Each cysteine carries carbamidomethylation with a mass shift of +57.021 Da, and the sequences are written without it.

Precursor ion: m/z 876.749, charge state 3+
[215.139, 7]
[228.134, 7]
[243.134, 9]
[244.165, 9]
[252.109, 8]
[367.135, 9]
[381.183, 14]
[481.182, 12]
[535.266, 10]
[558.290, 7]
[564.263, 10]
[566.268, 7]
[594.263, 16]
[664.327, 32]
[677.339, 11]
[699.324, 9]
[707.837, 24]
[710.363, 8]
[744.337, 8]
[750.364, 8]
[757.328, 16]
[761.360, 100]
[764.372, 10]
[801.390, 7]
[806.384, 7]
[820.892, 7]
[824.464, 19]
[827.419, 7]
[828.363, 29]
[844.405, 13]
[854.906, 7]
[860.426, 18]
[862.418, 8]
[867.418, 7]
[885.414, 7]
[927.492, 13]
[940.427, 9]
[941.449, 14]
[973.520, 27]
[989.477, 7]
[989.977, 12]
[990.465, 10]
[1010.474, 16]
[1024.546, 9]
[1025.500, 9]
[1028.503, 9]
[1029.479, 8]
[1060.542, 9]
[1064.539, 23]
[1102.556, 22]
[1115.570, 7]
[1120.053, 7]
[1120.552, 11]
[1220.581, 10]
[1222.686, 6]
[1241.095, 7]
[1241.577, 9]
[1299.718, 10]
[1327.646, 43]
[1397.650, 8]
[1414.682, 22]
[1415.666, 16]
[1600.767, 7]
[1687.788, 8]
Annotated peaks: 564.26: y6, 677.34: y7 +L, 927.49: y9 +HL, 1115.57: y11 +ST, 558.29: y11^2, 1327.65: y13 +PD, 664.33: y13^2, 1414.68: y14 +S, 707.84: y14^2, 1600.77: y15 +W, 1687.79: y16 +S, 844.41: y16^2, 252.11: b2 +[Carbamyl]-AH, 367.14: b3 +D, 481.18: b5 +GG, 594.26: b6 +I, 757.33: b7 +Y, 828.36: b8 +A, 941.45: b9 +I, 1241.58: b24^2, 1397.65: y14-NH3, 699.32: y14-NH3^2, 1010.47: b10-H2O, 566.27: a6, 228.13: int. GGI
Possible identities:
- [Carbamyl]-AHDGGIYAISWSPDSTHLLSASGDK: confident, 99%
Formula: C114H170N32O40
Monoisotopic mass: 2627.2252 Da
Explained intensity: 42%
Backbone bonds with an ion: 15 of 24
Taxon: Homo sapiens
Order not shown by the fragments: A1-H2, P13-D14, S15-T16, H17-L18, S20-D24

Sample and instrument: Taxonomy: Homo sapiens. Sample conditions: run type: fraction series; strain: MHCC97H; material: cells; health: hepatocellular carcinoma; method: Q Exactive, data-dependent LC-MS/MS; fraction: fraction 9. Acquired with HCD fragmentation.